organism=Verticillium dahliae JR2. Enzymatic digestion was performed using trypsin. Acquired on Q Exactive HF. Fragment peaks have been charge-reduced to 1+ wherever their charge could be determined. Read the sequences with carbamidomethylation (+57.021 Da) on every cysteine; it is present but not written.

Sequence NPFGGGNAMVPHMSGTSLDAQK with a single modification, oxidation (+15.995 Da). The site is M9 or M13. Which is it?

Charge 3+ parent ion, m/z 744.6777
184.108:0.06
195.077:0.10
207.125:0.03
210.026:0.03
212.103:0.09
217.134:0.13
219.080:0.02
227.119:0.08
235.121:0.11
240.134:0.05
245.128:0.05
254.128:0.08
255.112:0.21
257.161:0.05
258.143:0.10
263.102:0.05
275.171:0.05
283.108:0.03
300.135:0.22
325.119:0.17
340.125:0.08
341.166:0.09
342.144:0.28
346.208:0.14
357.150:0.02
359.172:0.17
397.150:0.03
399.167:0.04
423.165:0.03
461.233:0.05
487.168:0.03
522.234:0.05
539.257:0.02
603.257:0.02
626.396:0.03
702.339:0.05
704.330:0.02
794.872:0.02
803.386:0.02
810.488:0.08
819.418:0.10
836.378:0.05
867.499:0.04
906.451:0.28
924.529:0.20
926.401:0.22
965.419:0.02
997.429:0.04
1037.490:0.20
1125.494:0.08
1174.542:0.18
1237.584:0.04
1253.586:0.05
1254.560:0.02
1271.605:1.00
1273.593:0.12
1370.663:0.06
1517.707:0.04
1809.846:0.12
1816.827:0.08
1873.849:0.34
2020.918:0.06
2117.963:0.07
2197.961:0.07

The modification is located at M9, i.e. NPFGGGNAM[+15.9949]VPHMSGTSLDAQK. Localization to M9 is in line with y10 at 1037.490, y11 at 1174.542 and y12 at 1271.605; localization to M13 is not.

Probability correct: 0.99
Interpreted peaks: y2 (275.171), y3 (346.208), y4 (461.233), y8 (819.418), y9 (906.451), y10 (1037.490), y11 (1174.542), y12 (1271.605), y13 (1370.663), y14 (1517.707), y15^2 (794.872), y18 (1816.827), y19 (1873.849), y20 (2020.918), y21 (2117.963), b2 (212.103), b3 (359.172), y2-H2O (257.161), y2-NH3 (258.143), y12-H2O (1253.586), y19-CH4SO (1809.846), b2-NH3 (195.077), b3-NH3 (342.144), b4-NH3 (399.167), a2 (184.108), internal PH-CO (207.125), internal PF-CO (217.134), internal AM[+15.9949] (219.080), internal PH (235.121), internal PF (245.128)